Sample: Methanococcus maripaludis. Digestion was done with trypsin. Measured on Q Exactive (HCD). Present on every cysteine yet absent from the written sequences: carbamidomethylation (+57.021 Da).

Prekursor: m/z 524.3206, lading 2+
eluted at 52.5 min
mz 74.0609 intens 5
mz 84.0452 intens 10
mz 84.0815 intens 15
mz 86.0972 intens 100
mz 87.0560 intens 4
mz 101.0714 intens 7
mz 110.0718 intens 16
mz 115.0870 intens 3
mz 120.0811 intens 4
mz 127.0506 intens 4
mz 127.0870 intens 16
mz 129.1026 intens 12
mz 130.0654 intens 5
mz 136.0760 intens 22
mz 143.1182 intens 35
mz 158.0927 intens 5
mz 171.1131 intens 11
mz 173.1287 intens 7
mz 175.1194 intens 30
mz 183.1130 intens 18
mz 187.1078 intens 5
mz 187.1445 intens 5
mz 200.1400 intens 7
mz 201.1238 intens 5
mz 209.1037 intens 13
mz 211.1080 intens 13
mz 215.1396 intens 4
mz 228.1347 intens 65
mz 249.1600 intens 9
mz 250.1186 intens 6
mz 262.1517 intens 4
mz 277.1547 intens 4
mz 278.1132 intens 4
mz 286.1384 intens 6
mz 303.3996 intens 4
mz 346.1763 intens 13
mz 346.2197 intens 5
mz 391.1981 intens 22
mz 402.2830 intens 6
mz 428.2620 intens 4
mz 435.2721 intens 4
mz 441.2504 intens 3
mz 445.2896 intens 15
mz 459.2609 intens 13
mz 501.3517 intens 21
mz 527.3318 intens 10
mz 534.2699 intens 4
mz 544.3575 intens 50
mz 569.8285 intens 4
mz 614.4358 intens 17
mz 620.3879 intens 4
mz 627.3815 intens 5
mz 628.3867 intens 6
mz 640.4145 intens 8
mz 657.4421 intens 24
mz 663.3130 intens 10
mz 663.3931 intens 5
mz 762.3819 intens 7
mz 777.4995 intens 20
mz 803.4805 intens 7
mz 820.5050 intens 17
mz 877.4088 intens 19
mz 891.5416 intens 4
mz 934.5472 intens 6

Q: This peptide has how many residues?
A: The peptide has 8 residues.

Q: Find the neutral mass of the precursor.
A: Using (m/z − 1.00728) × 2, the mass is 1046.627 Da.

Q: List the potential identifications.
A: LNYIVVK(carb)R
Match confidence: fairly high
Could also be: none

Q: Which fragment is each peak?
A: 175.1194 [y1 +R], 346.2197 [y2 +K(carb)], 445.2896 [y3 +V], 544.3575 [y4 +V], 657.4421 [y5 +I], 820.5050 [y6 +Y], 934.5472 [y7 +N], 228.1347 [b2 +LN], 391.1981 [b3 +Y], 158.0927 [y1-NH3], 428.2620 [y3-NH3], 527.3318 [y4-NH3], 640.4145 [y5-NH3], 803.4805 [y6-NH3], 459.2609 [y7-NH3²⁺], 211.1080 [b2-NH3], 200.1400 [a2], 249.1600 [YI-CO internal], 250.1186 [NY-CO internal], 277.1547 [YI internal], 278.1132 [NY internal], 86.0972 [imm(L/I)], 87.0560 [imm(N)], 136.0760 [imm(Y)]